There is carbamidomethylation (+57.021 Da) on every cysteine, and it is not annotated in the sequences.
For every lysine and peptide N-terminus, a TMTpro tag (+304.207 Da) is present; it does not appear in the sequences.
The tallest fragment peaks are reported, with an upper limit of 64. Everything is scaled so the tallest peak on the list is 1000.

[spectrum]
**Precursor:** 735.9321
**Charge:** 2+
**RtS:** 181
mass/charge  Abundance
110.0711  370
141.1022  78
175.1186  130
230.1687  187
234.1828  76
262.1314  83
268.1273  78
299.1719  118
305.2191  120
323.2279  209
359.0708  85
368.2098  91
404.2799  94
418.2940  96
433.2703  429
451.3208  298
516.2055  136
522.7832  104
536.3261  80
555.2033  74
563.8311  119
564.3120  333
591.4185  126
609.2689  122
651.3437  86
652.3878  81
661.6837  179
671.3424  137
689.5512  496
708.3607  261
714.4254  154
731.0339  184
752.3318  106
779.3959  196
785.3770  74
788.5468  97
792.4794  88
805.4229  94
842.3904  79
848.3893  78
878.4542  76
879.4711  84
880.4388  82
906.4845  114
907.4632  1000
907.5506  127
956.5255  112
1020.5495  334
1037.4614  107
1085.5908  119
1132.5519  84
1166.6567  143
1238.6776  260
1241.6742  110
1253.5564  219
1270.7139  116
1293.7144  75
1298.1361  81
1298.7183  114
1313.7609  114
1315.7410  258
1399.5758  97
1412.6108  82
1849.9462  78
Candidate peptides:
1. QMSGAQIK (prob. 0.99)
Modified residues: only the fixed ones; Chemical formula: C51[13C]14H113N13[15N]4O18S; Calculated mass: 1469.8521 Da; Precursor mass error: -1.7 ppm; Matched intensity: 32%; Bond coverage: 7 of 7; Observed mass: 1469.850 Da
Peak labels:
* 433.2703 = b1
* 451.3208 = y1
* 536.3261 = a2
* 564.3120 = b2
* 651.3437 = b3
* 708.3607 = b4
* 779.3959 = b5
* 879.4711 = a6
* 907.4632 = b6
* 907.5506 = y6
* 1020.5495 = b7

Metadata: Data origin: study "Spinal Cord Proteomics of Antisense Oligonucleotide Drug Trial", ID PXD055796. Taxon: Homo sapiens. Sample conditions: run type: fraction series; material: spinal cord tissue; extract: high-pH reversed-phase peptide fraction; fraction: 05. Protease: trypsin. Precursors were fragmented using HCD; instrument: Orbitrap Astral.